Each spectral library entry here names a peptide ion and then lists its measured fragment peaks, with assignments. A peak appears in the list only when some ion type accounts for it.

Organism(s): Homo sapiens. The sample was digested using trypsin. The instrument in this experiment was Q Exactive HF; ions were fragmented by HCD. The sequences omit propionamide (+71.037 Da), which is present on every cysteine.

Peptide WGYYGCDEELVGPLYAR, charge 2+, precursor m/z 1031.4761
175.119 100 y1
244.107 298 b2
407.168 343 b3
619.354 149 y5
676.378 999 y6
775.448 484 y7
888.527 315 y8
1146.611 137 y10
1261.645 185 y11
1435.670 154 y12
1492.702 506 y13
1655.789 181 y14
Est. probability: 0.99

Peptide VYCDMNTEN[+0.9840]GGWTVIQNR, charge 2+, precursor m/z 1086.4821
175.119 165 y1
216.097 65 internal-NT
235.143 118 a2
263.138 82 b2
289.160 128 y2
290.080 474 internal-CD
400.196 110 y3-NH3
417.218 836 y3
421.120 93 internal-CDM
437.184 81 b3
530.304 999 y4
552.209 108 b4
629.370 363 y5
730.422 709 y6
916.495 160 y7
973.526 132 y8
1030.537 654 y9
1145.565 690 y10
1274.610 508 y11
1375.637 519 y12
1472.676 327 y13-NH3
1489.702 443 y13
1620.744 282 y14
1735.758 162 y15
Est. probability: 0.99

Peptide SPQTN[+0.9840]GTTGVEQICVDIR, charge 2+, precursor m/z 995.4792
157.097 168 a2
175.118 216 y1
185.091 143 b2
226.118 184 internal-PQ
230.114 29 internal-QT
286.139 35 internal-GVE
288.203 999 y2
295.138 98 b3-H2O
313.151 60 b3
327.166 67 internal-PQT
357.176 46 internal-VEQ
386.205 35 y3-NH3
396.189 96 b4-H2O
403.228 194 y3
414.198 140 b4
442.194 40 internal-PQTN[+0.9840]
502.294 47 y4
511.216 43 b5-H2O
529.224 156 b5
586.245 49 b6
676.342 485 y5
789.422 206 y6
894.438 64 y16-H2O(2+)
917.486 271 y7
951.967 115 y17(2+)
986.468 116 precursor-H2O(2+)
1028.523 49 y8-H2O
1046.531 444 y8
1073.469 53 b11
1145.590 102 y9
1202.614 449 y10
1303.671 370 y11
1404.711 163 y12
1405.708 167 y12 13C
1444.726 42 y13-NH3
1461.741 405 y13
1558.741 56 y14-H2O
1576.772 445 y14
1677.812 331 y15
1805.868 54 y16
Est. probability: 0.99

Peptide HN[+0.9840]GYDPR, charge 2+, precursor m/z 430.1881
70.066 104 Imm-P
110.072 405 Imm-H
112.087 17 Imm-R-NH3
136.076 25 Imm-Y
158.092 12 y1-NH3
175.119 168 y1
235.082 17 b2-H2O
253.094 210 b2
254.162 29 y2-H2O
255.145 51 y2-NH3
272.172 999 y2
292.105 19 b3-H2O
310.114 23 b3
445.185 24 a4
451.146 12 internal-N[+0.9840]GYD
473.180 22 b4
570.196 26 b5-H2O
588.206 178 b5
607.285 10 y5
722.308 12 y6
Est. probability: 0.99